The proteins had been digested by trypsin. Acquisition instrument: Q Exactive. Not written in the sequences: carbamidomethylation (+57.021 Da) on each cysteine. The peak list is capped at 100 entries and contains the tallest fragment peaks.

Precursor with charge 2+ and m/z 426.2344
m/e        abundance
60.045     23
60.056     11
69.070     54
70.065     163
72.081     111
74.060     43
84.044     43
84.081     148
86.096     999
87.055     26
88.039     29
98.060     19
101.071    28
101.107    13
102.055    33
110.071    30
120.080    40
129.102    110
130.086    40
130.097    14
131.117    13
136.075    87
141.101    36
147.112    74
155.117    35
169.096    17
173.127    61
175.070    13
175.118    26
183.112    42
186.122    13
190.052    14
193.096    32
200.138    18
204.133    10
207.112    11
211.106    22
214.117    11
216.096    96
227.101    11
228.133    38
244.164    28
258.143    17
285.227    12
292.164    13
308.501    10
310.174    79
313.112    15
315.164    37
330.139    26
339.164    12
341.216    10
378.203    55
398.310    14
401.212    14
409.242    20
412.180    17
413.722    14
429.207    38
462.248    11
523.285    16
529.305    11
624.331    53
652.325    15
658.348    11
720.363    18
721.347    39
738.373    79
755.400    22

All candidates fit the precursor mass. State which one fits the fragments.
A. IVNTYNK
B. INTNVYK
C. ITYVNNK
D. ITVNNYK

Best fit: B
Matches (b and y ions) = 2 for A, 7 for B, 3 for C and 3 for D.

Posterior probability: 99%
Interpreted peaks: 147.11 is y1; 310.17 is y2; 409.24 is y3; 523.29 is y4; 624.33 is y5; 738.37 is y6; 228.13 is b2; 129.10 is y1-H2O; 130.09 is y1-NH3; 292.16 is y2-H2O; 720.36 is y6-H2O; 721.35 is y6-NH3; 211.11 is b2-NH3; 200.14 is a2; 186.12 is NV-CO internal; 214.12 is NV internal; 216.10 is NT internal; 315.16 is TNV internal; 330.14 is NTN internal; 429.21 is NTNV internal; 72.08 is Imm-V; 74.06 is Imm-T; 84.08 is Imm-K-NH3; 86.10 is Imm-L/I; 87.06 is Imm-N; 101.11 is Imm-K; 136.08 is Imm-Y